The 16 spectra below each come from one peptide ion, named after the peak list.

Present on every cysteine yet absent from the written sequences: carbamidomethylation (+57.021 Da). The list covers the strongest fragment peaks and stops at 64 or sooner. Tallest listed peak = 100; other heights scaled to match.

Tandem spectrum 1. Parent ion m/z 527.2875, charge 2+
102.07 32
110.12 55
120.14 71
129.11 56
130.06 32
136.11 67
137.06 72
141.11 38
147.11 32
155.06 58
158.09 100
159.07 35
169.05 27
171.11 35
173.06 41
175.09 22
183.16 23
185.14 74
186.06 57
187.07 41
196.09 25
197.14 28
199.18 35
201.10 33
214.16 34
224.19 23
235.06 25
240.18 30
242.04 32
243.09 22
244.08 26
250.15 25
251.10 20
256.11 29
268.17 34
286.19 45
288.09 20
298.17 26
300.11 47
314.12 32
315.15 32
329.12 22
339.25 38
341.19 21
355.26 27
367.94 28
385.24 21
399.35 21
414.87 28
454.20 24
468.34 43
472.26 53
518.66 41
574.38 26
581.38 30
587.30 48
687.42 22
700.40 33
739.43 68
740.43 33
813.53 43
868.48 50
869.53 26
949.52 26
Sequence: NAESAIEALK(+8), confident
Mods: a heavy SILAC label on K10
Calculated monoisotopic mass: 1052.5593 Da
Source protein: Sarcoplasmic/endoplasmic reticulum calcium ATPase 3 (ATP2A3, Q93084)
Location: 111-120
Neutral mass: 1052.560 Da
Residues the ladder does not order: N1-A2, S4-A5
Identified fragments: a2 at 158.09, y1-H2O at 137.06, y7 at 739.43, y1 at 155.06, y8 at 868.48, y4 at 468.34, prec-H2O^2 at 518.66, y3 at 339.25, y2 at 268.17, y7+i at 740.43, y5 at 581.38, b2-NH3 at 169.05, b3-NH3 at 298.17, y8+i at 869.53, y2-H2O at 250.15, b4-NH3 at 385.24

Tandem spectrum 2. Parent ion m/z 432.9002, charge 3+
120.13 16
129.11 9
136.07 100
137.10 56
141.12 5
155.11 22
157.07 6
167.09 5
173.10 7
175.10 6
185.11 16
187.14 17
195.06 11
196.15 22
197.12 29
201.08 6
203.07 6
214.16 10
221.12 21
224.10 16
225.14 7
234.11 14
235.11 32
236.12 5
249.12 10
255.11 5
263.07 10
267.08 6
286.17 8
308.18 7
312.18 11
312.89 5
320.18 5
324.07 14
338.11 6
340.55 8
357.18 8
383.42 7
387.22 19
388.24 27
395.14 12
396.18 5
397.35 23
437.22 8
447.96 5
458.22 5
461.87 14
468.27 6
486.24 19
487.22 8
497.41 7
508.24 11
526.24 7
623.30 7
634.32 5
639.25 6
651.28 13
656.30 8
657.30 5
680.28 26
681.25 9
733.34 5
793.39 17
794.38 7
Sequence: QLYVLGHEAMK(+8), confident
Mods: a heavy SILAC label on K11
Calculated monoisotopic mass: 1295.6787 Da
Source protein: Ubiquitin-like modifier-activating enzyme 1 (UBA1, P22314)
Location: 58-68
Neutral mass: 1295.679 Da
Residues the ladder does not order: Q1-V4
Identified fragments: imm(Y) at 136.07, b3-NH3 or y7-H2O^2 at 388.24, y6 at 680.28, y7^2 or b7-H2O^2 at 397.35, y1 at 155.11, y4 at 486.24, b3-H2O at 387.22, y7 at 793.39, b2-H2O at 224.10, b8-H2O^2 at 461.87, y5^2 at 312.18, a2 at 214.16, y6+i at 681.25, y3 at 357.18, y2 at 286.17, y7+i at 794.38, y5 at 623.30, y4-H2O at 468.27

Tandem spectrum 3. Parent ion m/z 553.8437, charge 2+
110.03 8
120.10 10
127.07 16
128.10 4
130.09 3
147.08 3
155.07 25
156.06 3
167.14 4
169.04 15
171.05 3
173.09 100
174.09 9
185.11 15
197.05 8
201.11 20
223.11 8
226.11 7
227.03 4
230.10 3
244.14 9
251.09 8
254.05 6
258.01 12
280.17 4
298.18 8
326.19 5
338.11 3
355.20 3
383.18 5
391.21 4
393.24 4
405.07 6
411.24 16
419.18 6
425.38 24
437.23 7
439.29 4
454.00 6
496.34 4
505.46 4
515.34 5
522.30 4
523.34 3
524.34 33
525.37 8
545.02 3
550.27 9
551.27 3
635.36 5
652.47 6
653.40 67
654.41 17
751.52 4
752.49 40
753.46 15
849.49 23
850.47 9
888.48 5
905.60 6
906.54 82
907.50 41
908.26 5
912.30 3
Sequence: SLGPVELLLR(+10), confident
Mods: a heavy SILAC label on R10
Calculated monoisotopic mass: 1105.6735 Da
Source protein: Serine/threonine-protein kinase N1 (PKN1, Q16512)
Location: 69-78
Neutral mass: 1105.673 Da
Residues the ladder does not order: S1-L2
Identified fragments: a2 at 173.09, y8 at 906.54, y5 at 653.40, y8+i at 907.50, y6 at 752.49, y4 at 524.34, y7^2 at 425.38, y7 at 849.49, b2 at 201.11, y5+i at 654.41, y3 at 411.24, y1 at 185.11, y6+i at 753.46, b3 at 258.01, y7+i at 850.47, y2 at 298.18, y4+i at 525.37, y5-H2O at 635.36, y8-H2O at 888.48, y2-H2O at 280.17, y3-H2O at 393.24, y1-H2O at 167.14, b4 at 355.20, a3 at 230.10

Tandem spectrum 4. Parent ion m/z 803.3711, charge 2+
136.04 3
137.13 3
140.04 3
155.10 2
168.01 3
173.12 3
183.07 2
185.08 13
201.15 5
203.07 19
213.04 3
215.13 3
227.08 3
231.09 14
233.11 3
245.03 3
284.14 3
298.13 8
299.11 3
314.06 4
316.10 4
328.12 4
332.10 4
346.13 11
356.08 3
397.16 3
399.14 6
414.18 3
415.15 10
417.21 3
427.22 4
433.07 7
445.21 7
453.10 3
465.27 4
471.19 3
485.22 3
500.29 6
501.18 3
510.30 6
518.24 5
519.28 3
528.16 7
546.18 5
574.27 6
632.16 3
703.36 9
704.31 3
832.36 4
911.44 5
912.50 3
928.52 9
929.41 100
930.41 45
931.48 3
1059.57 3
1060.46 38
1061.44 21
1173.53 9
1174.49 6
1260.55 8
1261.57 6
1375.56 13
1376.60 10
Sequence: TEDSLMPEEEFLR(+10), confident
Mods: a heavy SILAC label on R13
Calculated monoisotopic mass: 1604.7268 Da
Source protein: Splicing factor 3A subunit 1 (SF3A1, Q15459)
Location: 687-699
Neutral mass: 1604.728 Da
Residues the ladder does not order: T1-E2
Identified fragments: y7 at 929.41, y7+i at 930.41, y8 at 1060.46, y8+i at 1061.44, a2 at 203.07, b2 at 231.09, y1 at 185.08, y11 at 1375.56, b3 at 346.13, y11+i at 1376.60, b4-H2O at 415.15, y5 at 703.36, y9 at 1173.53, y10 at 1260.55, y2 at 298.13, b4 at 433.07, b5-H2O at 528.16, y3 at 445.21, y4 at 574.27, y9+i at 1174.49, y10+i at 1261.57, a5 at 518.24, b5 at 546.18, y7-H2O at 911.44, y3-H2O at 427.22, y7^2 at 465.27, y6 at 832.36, b3-H2O at 328.12, b2-H2O at 213.04, y1-NH3 at 168.01, y7-H2O+i at 912.50, y5+i at 704.31

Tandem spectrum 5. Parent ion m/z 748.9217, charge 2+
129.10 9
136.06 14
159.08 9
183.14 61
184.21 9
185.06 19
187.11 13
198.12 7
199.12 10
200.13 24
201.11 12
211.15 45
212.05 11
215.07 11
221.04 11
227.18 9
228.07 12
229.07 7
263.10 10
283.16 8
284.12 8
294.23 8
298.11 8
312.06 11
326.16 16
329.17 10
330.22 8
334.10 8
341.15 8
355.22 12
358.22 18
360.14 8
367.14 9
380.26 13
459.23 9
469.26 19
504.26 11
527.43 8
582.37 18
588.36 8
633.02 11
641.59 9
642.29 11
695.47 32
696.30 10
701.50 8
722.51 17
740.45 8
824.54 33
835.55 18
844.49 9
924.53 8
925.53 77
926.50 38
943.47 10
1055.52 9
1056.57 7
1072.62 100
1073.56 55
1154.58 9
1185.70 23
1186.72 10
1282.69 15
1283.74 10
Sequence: VDPLFTELLNGIR(+10), confident
Mods: a heavy SILAC label on R13
Calculated monoisotopic mass: 1495.8274 Da
Source protein: Stalled ribosome sensor GCN1 (GCN1, Q92616)
Location: 2381-2393
Neutral mass: 1495.829 Da
Residues the ladder does not order: V1-D2
Identified fragments: y9 at 1072.62, y8 at 925.53, y9+i at 1073.56, y8+i at 926.50, y7 at 824.54, y6 at 695.47, y10 at 1185.70, y1 at 185.06, y4 at 469.26, y5 at 582.37, y11 at 1282.69, a2 at 187.11, y3 at 355.22, b2 at 215.07, b3 at 312.06, y11-H2O^2 at 633.02, y6+i at 696.30, y10+i at 1186.72, y11+i at 1283.74, a3 at 284.12, b3-H2O at 294.23, y2 at 298.11, b2-NH3 at 198.12

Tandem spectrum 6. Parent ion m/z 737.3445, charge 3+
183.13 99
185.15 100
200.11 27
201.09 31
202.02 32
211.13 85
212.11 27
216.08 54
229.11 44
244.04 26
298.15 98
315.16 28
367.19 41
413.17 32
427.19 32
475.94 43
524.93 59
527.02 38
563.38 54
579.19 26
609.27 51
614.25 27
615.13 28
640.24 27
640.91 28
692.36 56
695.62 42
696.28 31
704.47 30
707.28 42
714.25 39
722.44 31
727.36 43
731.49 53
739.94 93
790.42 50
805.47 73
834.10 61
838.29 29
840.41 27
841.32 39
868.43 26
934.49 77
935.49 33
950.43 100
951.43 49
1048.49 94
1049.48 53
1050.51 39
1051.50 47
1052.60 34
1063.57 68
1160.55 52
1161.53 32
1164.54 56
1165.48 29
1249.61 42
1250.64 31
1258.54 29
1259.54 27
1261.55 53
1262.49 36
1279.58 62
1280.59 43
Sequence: QGEDNSTAQDTEELEK(+8)EIR(+10), confident
Mods: a heavy SILAC label on K16 and a heavy SILAC label on R19
Calculated monoisotopic mass: 2209.0101 Da
Source protein: Protein LYRIC (MTDH, Q86UE4)
Location: 452-470
Neutral mass: 2209.012 Da
Residues the ladder does not order: Q1-E3, D4-N5
Identified fragments: y1 at 185.15, y2 at 298.15, y12^2 at 739.94, y7 at 934.49, y6 at 805.47, y8 at 1063.57, y10 at 1279.58, y14^2 at 834.10, y5 at 692.36, y9 at 1164.54, y4 at 563.38, prec-H2O^3 at 731.49, y13^2 at 790.42, y10+i at 1280.59, b7-H2O at 714.25, y7+i at 935.49, y3 at 427.19, y11^2 at 704.47, b12-H2O at 1258.54, y9+i at 1165.48, b3 at 315.16, b6-NH3 at 614.25, b12-H2O+i at 1259.54, y10^2 at 640.24

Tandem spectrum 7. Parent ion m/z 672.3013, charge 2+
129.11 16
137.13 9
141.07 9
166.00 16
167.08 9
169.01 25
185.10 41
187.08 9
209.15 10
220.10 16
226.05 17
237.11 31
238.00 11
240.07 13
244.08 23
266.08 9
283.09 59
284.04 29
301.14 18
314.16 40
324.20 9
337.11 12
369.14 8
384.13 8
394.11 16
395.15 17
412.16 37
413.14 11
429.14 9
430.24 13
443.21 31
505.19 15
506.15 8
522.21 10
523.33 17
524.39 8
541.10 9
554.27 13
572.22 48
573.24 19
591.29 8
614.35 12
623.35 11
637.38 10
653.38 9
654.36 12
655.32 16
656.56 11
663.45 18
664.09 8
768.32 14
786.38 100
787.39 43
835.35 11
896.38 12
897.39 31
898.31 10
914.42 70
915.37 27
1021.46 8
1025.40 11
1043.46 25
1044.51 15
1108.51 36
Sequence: EGNEQLTEEER(+10), confident
Mods: a heavy SILAC label on R11
Calculated monoisotopic mass: 1342.5876 Da
Source protein: ATPase family gene 2 protein homolog A (AFG2A, Q8NB90)
Location: 298-308
Neutral mass: 1342.588 Da
Residues the ladder does not order: E1-G2
Identified fragments: y6 at 786.38, y7 at 914.42, b3-H2O at 283.09, y4 at 572.22, y6+i at 787.39, y1 at 185.10, y2 at 314.16, b4-H2O at 412.16, y3 at 443.21, y7-NH3 at 897.39, y7+i at 915.37, y8 at 1043.46, b2-H2O at 169.01, y4+i at 573.24, prec-H2O^2 at 663.45, b3 at 301.14, y5-H2O at 655.32, y8+i at 1044.51, y6-H2O at 768.32, b4 at 430.24, y4-H2O at 554.27, y5^2 at 337.11, y7-H2O at 896.38, b6-NH3 at 654.36, y8^2 at 522.21, y7-NH3+i at 898.31, b2 at 187.08, b5-NH3 at 541.10

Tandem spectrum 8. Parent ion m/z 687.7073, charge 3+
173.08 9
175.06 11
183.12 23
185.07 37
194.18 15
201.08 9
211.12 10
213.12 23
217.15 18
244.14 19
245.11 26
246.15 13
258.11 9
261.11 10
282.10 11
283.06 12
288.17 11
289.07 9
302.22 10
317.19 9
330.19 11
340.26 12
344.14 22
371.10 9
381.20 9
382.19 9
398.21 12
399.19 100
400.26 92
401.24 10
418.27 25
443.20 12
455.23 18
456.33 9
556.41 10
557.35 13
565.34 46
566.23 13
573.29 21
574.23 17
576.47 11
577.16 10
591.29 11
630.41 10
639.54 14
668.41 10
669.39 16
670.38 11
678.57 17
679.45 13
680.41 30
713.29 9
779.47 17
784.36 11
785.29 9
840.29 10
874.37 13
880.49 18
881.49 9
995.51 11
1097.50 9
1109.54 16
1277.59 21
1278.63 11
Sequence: GK(+8)K(+8)PIEDPANDTVDFPK(+8)R(+10), confident
Mods: a heavy SILAC label on K2, a heavy SILAC label on K3, a heavy SILAC label on K17 and a heavy SILAC label on R18
Calculated monoisotopic mass: 2060.0992 Da
Source protein: Catenin delta-1 (CTNND1, O60716)
Location: 632-649
Neutral mass: 2060.100 Da
Residues the ladder does not order: G1-K2, P4-E6, P8-A9, P16-K17
Identified fragments: y4 at 565.34, y1 at 185.07, y5 at 680.41, y3 at 418.27, y11 at 1277.59, y7 at 880.49, y6 at 779.47, y9 at 1109.54, b6 at 669.39, b2 at 194.18, y11^2 at 639.54, y4+i at 566.23, y8 at 995.51, b3 at 330.19, b7 at 784.36, y11+i at 1278.63, b11^2 or y10^2 at 591.29, a3 at 302.22

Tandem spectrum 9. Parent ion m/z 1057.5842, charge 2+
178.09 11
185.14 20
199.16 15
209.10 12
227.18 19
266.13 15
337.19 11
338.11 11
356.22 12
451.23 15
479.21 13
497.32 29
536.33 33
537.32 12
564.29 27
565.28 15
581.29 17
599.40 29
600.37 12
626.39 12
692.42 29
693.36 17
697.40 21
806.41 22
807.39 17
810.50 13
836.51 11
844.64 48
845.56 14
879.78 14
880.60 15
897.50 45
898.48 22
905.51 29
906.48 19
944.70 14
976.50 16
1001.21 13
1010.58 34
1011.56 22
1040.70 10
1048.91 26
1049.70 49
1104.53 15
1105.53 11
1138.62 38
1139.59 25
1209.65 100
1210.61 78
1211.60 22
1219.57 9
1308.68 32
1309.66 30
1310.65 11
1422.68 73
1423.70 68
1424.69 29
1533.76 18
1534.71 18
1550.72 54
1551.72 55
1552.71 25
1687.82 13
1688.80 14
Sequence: ILEAHQNVAQLSLAEAQLR(+10), confident
Mods: a heavy SILAC label on R19
Calculated monoisotopic mass: 2113.1519 Da
Source protein: Fermitin family homolog 3 (FERMT3, Q86UX7)
Location: 524-542
Neutral mass: 2113.154 Da
Residues the ladder does not order: A16-L18
Identified fragments: y11 at 1209.65, y11+i at 1210.61, y13 at 1422.68, y13+i at 1423.70, y14+i at 1551.72, y14 at 1550.72, y15^2 at 844.64, y8 at 897.50, y10 at 1138.62, y9 at 1010.58, a5 at 536.33, y12 at 1308.68, y12+i at 1309.66, y4 at 497.32, b6 at 692.42, b8 at 905.51, b5 at 564.29, y10+i at 1139.59, y9+i at 1011.56, y8+i at 898.48, b7 at 806.41, y6 at 697.40, y1 at 185.14, b8+i at 906.48, b2 at 227.18, b6+i at 693.36, b9 at 976.50, b10 at 1104.53, a2 at 199.16, y17^2 at 944.70, y18^2 at 1001.21, y15 at 1687.82, y4-H2O at 479.21, y7 at 810.50, y5 at 626.39, b3 at 356.22, b2-H2O at 209.10, b10+i at 1105.53

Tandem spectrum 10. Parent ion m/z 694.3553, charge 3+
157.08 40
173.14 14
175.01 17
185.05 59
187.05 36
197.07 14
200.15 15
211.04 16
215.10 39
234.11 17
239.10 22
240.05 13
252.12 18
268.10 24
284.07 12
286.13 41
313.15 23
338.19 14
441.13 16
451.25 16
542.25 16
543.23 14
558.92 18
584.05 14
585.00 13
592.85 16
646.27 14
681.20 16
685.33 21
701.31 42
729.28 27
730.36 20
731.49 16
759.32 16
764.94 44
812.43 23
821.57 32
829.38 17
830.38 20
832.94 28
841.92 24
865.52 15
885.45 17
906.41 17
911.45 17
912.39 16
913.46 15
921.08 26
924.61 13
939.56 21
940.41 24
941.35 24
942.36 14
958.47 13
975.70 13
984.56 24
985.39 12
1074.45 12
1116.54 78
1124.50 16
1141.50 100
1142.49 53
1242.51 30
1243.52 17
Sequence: IATITTTHTPSQQGTQETR(+10), confident
Mods: a heavy SILAC label on R19
Calculated monoisotopic mass: 2080.0424 Da
Source protein: Membrane-associated guanylate kinase, WW and PDZ domain-containing protein 1 (MAGI1, Q96QZ7)
Location: 1108-1126
Neutral mass: 2080.044 Da
Residues the ladder does not order: A2-I4, T5-H8, P10-S11, G14-T15, Q16-R19
Identified fragments: y10 at 1141.50, y1 or b2 at 185.05, y10+i at 1142.49, y6 at 701.31, y2 or b3 at 286.13, a2 at 157.08, y11 at 1242.51, b3-H2O or y2-H2O at 268.10, y15^2 at 841.92, y18^2 at 984.56, y11+i at 1243.52, y7 at 829.38, b11 at 1124.50, y4 at 543.23

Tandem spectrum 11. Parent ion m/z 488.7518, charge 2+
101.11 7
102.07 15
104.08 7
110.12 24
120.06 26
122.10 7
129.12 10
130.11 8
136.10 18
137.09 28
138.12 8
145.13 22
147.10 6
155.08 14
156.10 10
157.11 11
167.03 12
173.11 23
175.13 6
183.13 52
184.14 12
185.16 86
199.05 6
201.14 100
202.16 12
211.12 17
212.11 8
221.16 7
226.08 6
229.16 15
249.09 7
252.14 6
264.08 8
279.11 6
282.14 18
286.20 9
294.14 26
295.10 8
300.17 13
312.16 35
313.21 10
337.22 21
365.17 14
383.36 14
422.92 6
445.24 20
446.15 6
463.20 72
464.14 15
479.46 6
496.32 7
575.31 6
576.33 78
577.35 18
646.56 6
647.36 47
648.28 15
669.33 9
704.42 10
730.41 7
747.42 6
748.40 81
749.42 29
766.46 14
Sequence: EVTAIYDR(+10), confident
Mods: a heavy SILAC label on R8
Calculated monoisotopic mass: 975.4901 Da
Source protein: Pre-mRNA-processing factor 39 (PRPF39, Q86UA1)
Location: 224-231
Neutral mass: 975.489 Da
Residues the ladder does not order: E1-V2
Identified fragments: a2 at 201.14, y1 at 185.16, y6 at 748.40, y4 at 576.33, y3 at 463.20, y5 at 647.36, b3-H2O at 312.16, y6+i at 749.42, y3-H2O at 445.24, imm(Y) at 136.10, y4+i at 577.35, y2-H2O at 282.14, b2-H2O at 211.12, y5+i at 648.28, b2 at 229.16, a1 at 102.07, y3+i at 464.14, y2 at 300.17, b5-H2O at 496.32, y6-H2O at 730.41

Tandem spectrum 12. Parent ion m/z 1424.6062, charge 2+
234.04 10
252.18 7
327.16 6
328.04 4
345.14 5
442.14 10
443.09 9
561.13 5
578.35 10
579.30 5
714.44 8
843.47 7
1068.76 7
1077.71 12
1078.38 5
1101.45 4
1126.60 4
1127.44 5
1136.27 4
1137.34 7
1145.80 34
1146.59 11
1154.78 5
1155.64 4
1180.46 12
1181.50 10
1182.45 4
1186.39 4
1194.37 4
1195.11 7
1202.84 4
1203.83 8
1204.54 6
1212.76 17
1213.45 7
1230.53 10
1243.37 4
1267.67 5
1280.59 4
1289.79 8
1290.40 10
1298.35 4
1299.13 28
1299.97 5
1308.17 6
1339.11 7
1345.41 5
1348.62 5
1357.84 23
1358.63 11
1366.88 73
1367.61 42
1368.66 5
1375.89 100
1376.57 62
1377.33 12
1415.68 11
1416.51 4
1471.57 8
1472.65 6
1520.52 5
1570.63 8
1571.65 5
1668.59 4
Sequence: ESEDK(+8)PEIEDVGS(ph)DEEEEK(+8)K(+8)DGDK(+8), fairly confident or ES(ph)EDK(+8)PEIEDVGSDEEEEK(+8)K(+8)DGDK(+8), doubtful
Mods: a heavy SILAC label on K5, phosphorylation on S13, a heavy SILAC label on K19, a heavy SILAC label on K20 and a heavy SILAC label on K24
Calculated monoisotopic mass: 2847.2012 Da
Source protein: Heat shock protein HSP 90-alpha (HSP90AA1, P07900)
Location: 251-274
Neutral mass: 2847.198 Da
Residues the ladder does not order: E1-K5, P6-D10, V11-D14, G22-K24
Identified fragments (top candidate): prec-H3PO4^2 at 1375.89, y20-H3PO4^2 at 1145.80, b21-H3PO4^2 at 1212.76, b10 at 1180.46, y19-H3PO4^2 or y18^2 at 1077.71, prec-H2O^2 at 1415.68, y5 at 578.35, y4 at 442.14, b10+i at 1181.50, y10 at 1230.53, y13-H3PO4 at 1471.57, y14-H3PO4 at 1570.63, y6 at 714.44, y2-H2O at 252.18, y10-NH3 at 1213.45, y7 at 843.47, y3 at 327.16, y13-H3PO4+i at 1472.65, y14-H3PO4+i at 1571.65, y22-H3PO4^2 at 1267.67, b14-H3PO4 at 1520.52, y14 at 1668.59, y9 at 1101.45, y19^2 at 1126.60

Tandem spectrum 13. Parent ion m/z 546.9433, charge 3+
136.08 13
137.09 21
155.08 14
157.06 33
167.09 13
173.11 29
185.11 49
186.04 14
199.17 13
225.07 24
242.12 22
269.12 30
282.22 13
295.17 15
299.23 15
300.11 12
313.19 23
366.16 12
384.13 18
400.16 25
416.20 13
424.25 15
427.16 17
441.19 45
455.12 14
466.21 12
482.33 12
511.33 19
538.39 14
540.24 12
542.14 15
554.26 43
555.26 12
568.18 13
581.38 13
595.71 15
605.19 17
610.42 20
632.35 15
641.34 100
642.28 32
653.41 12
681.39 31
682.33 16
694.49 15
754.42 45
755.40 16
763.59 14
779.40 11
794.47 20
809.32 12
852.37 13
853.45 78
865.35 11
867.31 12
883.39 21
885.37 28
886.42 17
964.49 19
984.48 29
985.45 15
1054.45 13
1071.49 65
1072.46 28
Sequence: LADMHSTEISLQQR(+10), confident
Mods: a heavy SILAC label on R14
Calculated monoisotopic mass: 1637.8071 Da
Source protein: Nuclear pore complex protein Nup155 (NUP155, O75694)
Location: 1101-1114
Neutral mass: 1637.808 Da
Residues the ladder does not order: A2-H5, Q13-R14
Identified fragments: y5 at 641.34, y9 at 1071.49, y1 or b2 at 185.11, y3 at 441.19, y6 at 754.42, y4 at 554.26, a2 or y2^2 at 157.06, y5+i at 642.28, y8 at 984.48, b8 at 885.37, y9+i at 1072.46, y2 at 313.19, y7 at 883.39, b8+i at 886.42, y6+i at 755.40, y8+i at 985.45, y2-H2O at 295.17, y13^2 at 763.59, b2-H2O or y1-H2O at 167.09, b5 at 568.18, b8-H2O at 867.31, y4+i at 555.26

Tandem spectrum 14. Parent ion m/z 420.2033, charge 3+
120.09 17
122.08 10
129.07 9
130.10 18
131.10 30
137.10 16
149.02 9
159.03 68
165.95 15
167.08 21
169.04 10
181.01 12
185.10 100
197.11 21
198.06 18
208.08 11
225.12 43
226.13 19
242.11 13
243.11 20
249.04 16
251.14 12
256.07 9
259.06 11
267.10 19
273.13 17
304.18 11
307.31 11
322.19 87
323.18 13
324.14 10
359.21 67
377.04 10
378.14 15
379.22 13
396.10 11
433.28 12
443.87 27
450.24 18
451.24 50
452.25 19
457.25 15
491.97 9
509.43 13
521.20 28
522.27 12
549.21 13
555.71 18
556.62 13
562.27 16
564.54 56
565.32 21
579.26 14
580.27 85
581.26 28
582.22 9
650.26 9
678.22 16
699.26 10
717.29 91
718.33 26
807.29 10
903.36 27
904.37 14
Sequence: IQNWHEEHR(+10), confident
Mods: a heavy SILAC label on R9
Calculated monoisotopic mass: 1257.5878 Da
Source protein: Radixin (RDX, P35241)
Location: 172-180
Neutral mass: 1257.588 Da
Residues the ladder does not order: I1-Q2
Identified fragments: y1 at 185.10, y5 at 717.29, y2 at 322.19, y4 at 580.27, imm(W) at 159.03, y5^2 at 359.21, y3 at 451.24, b2-NH3 at 225.12, y4+i at 581.26, y6 at 903.36, y5+i at 718.33, y1-H2O at 167.08, y6+i at 904.37, y7^2 at 509.43, b2 at 242.11, y2-H2O at 304.18

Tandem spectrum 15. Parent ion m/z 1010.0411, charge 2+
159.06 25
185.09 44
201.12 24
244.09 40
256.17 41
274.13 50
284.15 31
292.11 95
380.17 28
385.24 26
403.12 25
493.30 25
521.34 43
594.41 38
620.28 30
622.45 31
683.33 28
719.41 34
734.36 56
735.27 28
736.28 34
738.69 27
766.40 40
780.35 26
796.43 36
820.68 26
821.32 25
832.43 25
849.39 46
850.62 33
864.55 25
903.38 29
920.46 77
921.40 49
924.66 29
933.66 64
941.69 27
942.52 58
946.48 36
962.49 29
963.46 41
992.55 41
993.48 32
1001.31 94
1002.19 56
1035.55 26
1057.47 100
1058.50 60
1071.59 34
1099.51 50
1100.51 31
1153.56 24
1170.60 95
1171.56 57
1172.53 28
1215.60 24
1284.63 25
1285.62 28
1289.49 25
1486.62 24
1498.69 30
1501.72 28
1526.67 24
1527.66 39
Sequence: K(+8)QDIENILHWNVTQHK(+8), confident
Mods: a heavy SILAC label on K1 and a heavy SILAC label on K16
Calculated monoisotopic mass: 2018.0669 Da
Source protein: Cytoplasmic aconitate hydratase (ACO1, P21399)
Location: 57-72
Neutral mass: 2018.068 Da
Residues the ladder does not order: K1-D3, E5-N6, T13-Q14, H15-K16
Identified fragments: y8 at 1057.47, y2 at 292.11, y9 at 1170.60, prec-H2O^2 at 1001.31, y7 at 920.46, y8+i at 1058.50, y9+i at 1171.56, y6 at 734.36, y2-H2O at 274.13, b9 at 1099.51, y7+i at 921.40, b7 at 849.39, y4 at 521.34, b6 at 736.28, b9+i at 1100.51, y5 at 620.28, b12 at 1498.69, y7-NH3 at 903.38, b8 at 962.49, y6+i at 735.27, b10 at 1285.62, b3 at 380.17, y13^2 at 820.68, b14^2 at 864.55, b4 at 493.30, y3-NH3 at 403.12, b7-NH3 at 832.43, imm(W) at 159.06, a7 at 821.32, y12 at 1526.67, y9-NH3 at 1153.56

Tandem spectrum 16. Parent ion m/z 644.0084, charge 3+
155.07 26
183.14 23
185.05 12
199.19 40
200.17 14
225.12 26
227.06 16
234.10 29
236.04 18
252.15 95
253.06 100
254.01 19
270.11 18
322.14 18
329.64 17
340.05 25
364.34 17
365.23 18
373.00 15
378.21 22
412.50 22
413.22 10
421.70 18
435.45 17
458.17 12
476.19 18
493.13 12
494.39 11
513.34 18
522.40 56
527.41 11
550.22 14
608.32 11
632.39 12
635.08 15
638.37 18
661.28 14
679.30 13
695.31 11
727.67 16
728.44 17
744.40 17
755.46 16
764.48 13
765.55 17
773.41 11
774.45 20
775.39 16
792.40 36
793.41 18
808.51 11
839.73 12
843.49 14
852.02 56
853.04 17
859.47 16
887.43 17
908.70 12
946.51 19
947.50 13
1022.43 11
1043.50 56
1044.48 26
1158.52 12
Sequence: DHSK(+8)PISNPSDNK(+8)ELPK(+8), confident
Mods: a heavy SILAC label on K4, a heavy SILAC label on K13 and a heavy SILAC label on K17
Calculated monoisotopic mass: 1929.0018 Da
Source protein: Trans-Golgi network integral membrane protein 2 (TGOLN2, O43493)
Location: 261-277
Neutral mass: 1929.003 Da
Residues the ladder does not order: D1-H2, I6-S7, N12-K13
Identified fragments: b2 at 253.06, y2 at 252.15, y9 at 1043.50, y9^2 at 522.40, y2-H2O at 234.10, a2 at 225.12, y1 at 155.07, y9+i at 1044.48, b3 at 340.05, y3^2 at 183.14, b14-H2O^2 at 774.45, y8 at 946.51, b4 at 476.19, y3 at 365.23, b8 at 887.43, y6 at 744.40, y7 at 859.47, y12^2 at 679.30, y8+i at 947.50, y15^2 or b15^2 at 839.73, b4-H2O at 458.17, y4 at 494.39, b10-H2O^2 at 527.41, b7 at 773.41

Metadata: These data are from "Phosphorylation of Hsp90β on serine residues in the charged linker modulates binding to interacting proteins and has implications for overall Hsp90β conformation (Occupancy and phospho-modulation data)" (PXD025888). Species sampled: Homo sapiens. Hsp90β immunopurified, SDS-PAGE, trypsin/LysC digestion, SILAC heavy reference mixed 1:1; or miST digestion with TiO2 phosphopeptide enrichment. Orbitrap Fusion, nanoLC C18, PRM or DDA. The instrument was Orbitrap Fusion. Fragments were measured at unit resolution, so match them within 0.5 m/z.